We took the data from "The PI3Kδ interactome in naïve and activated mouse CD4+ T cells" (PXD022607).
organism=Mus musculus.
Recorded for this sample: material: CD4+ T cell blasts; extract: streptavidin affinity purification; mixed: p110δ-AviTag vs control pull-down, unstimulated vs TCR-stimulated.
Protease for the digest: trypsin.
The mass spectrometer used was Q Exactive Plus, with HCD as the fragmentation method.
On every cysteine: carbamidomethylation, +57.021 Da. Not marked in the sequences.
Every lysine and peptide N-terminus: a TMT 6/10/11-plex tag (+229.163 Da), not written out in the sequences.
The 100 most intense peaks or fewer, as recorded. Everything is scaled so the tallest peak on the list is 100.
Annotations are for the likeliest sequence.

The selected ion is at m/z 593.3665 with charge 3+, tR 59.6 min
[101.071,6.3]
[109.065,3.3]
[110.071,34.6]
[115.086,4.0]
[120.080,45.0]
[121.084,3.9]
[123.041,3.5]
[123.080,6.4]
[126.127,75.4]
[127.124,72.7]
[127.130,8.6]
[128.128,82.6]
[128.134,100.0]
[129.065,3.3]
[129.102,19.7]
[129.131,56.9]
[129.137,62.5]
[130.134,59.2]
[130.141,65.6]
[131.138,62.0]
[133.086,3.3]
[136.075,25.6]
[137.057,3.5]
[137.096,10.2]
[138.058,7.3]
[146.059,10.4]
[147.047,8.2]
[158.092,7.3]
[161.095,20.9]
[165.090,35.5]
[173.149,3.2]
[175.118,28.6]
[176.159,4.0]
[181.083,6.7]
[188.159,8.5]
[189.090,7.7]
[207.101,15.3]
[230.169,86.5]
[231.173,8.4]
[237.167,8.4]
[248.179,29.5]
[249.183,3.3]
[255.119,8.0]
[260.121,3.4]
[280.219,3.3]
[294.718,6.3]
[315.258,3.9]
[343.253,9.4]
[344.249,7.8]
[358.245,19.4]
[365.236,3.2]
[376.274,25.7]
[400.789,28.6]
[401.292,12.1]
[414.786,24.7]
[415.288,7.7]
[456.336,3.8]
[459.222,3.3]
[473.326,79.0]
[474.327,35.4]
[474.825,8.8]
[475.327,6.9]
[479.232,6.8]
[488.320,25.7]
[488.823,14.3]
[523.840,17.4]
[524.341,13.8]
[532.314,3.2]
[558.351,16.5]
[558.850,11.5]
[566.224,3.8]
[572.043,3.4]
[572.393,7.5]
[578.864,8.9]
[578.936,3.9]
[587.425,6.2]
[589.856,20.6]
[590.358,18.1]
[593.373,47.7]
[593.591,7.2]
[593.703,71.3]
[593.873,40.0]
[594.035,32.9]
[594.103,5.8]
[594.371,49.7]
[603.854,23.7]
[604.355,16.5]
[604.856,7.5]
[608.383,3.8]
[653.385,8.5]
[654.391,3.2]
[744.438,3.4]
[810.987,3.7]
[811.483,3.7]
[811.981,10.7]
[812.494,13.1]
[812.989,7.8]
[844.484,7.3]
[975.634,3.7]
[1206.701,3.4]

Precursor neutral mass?
Evaluating 3 × (m/z − 1.00728) gives 1777.078 Da.

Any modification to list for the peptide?
Modifications to report: none.

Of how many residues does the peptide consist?
It has 9 residues.

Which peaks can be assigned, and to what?
376.27 = y1 +K, 473.33 = y2 +P, 237.17 = y2 2+, 572.39 = y3 +V, 532.31 = y7 2+, 587.43 = b1 +K, 358.25 = b2 2+ +Q, 414.79 = b3 2+ +L, 975.63 = b4 +F, 488.32 = b4 2+, 523.84 = b5 2+ +A, 1206.70 = b6 +C, 603.85 = b6 2+, 653.39 = b7 2+ +V, 101.07 = Imm-Q, 120.08 = Imm-F, 230.17 = tag ion, 126.13 = reporter ion, 127.12 = reporter ion, 127.13 = reporter ion, 128.13 = reporter ion, 128.13 = reporter ion, 129.13 = reporter ion, 129.14 = reporter ion, 130.13 = reporter ion, 130.14 = reporter ion, 131.14 = reporter ion, 121.08 = Imm-F iso1, 231.17 = tag ion iso1, 415.29 = b3 2+ iso1, 474.33 = y2 iso1, 475.33 = y2 iso2, 488.82 = b4 2+ iso1, 524.34 = b5 2+ iso1, 604.36 = b6 2+ iso1, 604.86 = b6 2+ iso2

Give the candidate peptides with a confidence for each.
{"KQLFACVPK": "99%"}